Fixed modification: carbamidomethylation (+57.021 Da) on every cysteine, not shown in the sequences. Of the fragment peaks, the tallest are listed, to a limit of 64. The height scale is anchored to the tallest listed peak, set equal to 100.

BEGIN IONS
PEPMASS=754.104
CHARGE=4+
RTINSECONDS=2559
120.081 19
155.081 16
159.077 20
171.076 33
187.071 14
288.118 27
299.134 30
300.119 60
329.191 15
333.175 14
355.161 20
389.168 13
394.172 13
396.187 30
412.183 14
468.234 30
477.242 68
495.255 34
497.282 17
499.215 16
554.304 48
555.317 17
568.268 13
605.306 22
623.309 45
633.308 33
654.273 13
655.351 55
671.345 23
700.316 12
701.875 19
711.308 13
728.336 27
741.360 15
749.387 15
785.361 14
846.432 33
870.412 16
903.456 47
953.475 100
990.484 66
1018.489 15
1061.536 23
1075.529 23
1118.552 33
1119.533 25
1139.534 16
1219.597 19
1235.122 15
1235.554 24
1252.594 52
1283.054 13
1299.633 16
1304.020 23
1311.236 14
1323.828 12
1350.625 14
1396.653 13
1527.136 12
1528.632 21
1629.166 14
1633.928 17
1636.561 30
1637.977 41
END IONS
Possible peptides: {"GPP[Oxidation]GAVGAP[Oxidation]GPQGFQGPAGEP[Oxidation]GEP[Oxidation]GQTGPAGPR": "long shot, 35%"}
Precursor neutral mass: 3012.387 Da
Annotation: {"120.081": "imm(F)", "155.081": "b2", "299.134": "P[Oxidation]GQ internal", "300.119": "GEP[Oxidation] internal", "329.191": "y3", "355.161": "PAGE internal", "396.187": "b5", "468.234": "y10-H2O++", "477.242": "y10++", "495.255": "b6", "497.282": "y5", "554.304": "y6", "605.306": "b8-H2O", "623.309": "b8", "655.351": "y7", "711.308": "y15-NH3++", "953.475": "y10", "1018.489": "b12", "1075.529": "b13", "1139.534": "y12", "1235.554": "y13-NH3", "1252.594": "y13", "1350.625": "b15"}

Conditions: The proteins were cleaved with trypsin. Source instrument: LTQ Orbitrap Velos.